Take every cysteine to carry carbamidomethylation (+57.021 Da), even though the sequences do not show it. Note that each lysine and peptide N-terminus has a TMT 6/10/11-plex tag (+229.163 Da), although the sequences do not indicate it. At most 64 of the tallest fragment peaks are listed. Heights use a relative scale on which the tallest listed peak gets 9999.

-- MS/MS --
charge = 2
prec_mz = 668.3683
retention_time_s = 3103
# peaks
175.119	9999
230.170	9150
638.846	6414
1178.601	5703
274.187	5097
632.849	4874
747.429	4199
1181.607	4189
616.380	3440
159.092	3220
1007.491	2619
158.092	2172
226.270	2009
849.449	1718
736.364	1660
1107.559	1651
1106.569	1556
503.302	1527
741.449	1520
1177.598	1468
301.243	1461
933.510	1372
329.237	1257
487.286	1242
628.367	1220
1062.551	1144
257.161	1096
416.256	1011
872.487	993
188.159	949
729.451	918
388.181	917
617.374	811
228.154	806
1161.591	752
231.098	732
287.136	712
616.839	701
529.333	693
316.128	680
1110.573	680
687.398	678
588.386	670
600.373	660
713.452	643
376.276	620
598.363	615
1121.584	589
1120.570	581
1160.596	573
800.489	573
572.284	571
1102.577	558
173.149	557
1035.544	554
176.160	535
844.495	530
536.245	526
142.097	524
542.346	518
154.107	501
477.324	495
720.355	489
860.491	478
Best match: VSSLMWEVR
How sure: confident
Formula: C57[13C]4H99N14[15N]O16S; Precursor error: +0.1 ppm; Matched intensity: 45%; Protein match: PH-interacting protein (PHIP, Q8WWQ0); Observed mass: 1334.722 Da; Order taken from the database: none
Fragment matches: 175.119 [y1]; 230.170 [tag ion]; 274.187 [y2]; 747.429 [b5]; 616.380 [b4]; 159.092 [immonium W]; 1007.491 [y8]; 158.092 [y1-NH3]; 503.302 [b3]; 301.243 [a1]; 933.510 [b6]; 329.237 [b1]; 1062.551 [b7]; 257.161 [y2-NH3]; 572.284 [y4-NH3]; 720.355 [y5]

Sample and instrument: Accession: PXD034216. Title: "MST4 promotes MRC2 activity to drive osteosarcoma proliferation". This sample is of Homo sapiens origin. Digestion of the proteins employed trypsin. Spectra from Orbitrap Fusion, fragmentation method HCD.